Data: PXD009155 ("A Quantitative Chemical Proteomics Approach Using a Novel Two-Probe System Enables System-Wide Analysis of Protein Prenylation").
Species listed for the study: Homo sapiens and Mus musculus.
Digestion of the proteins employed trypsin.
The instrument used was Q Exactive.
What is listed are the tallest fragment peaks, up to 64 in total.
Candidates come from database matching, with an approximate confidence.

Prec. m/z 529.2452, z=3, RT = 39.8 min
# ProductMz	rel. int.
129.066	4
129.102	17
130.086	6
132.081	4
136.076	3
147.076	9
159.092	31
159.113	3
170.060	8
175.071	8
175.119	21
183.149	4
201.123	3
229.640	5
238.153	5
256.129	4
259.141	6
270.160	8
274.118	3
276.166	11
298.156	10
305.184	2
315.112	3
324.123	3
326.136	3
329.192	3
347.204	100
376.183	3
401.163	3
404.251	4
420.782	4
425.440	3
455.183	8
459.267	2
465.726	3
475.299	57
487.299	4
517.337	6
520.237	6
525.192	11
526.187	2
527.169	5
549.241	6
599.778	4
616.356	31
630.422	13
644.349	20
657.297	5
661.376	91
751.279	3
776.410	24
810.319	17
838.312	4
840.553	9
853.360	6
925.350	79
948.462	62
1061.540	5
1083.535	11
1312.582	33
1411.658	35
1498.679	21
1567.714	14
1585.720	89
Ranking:
#1 SSVNDIGDDWKATR and a sodium ion in place of a proton (+21.982 Da), position not fixed by the fragments (probable)
Protein match: Avidin (AVD, P02701)
Observed mass: 1584.714 Da
Peak labels:
- 147.076: a2
- 159.092: imm(W)
- 175.071: b2
- 175.119: y1
- 229.640: y4-NH3²⁺
- 238.153: y4²⁺
- 256.129: b3-H2O
- 259.141: y2-NH3
- 276.166: y2
- 329.192: y3-H2O
- 347.204: y3
- 465.726: y8-H2O²⁺
- 475.299: y4
- 525.192: b5
- 599.778: y10²⁺
- 644.349: y5-NH3
- 661.376: y5
- 776.410: y6
- 810.319: b8
- 925.350: b9
- 948.462: y8
- 1061.540: y9
- 1312.582: y11
- 1411.658: y12
- 1498.679: y13
- 1585.720: precursor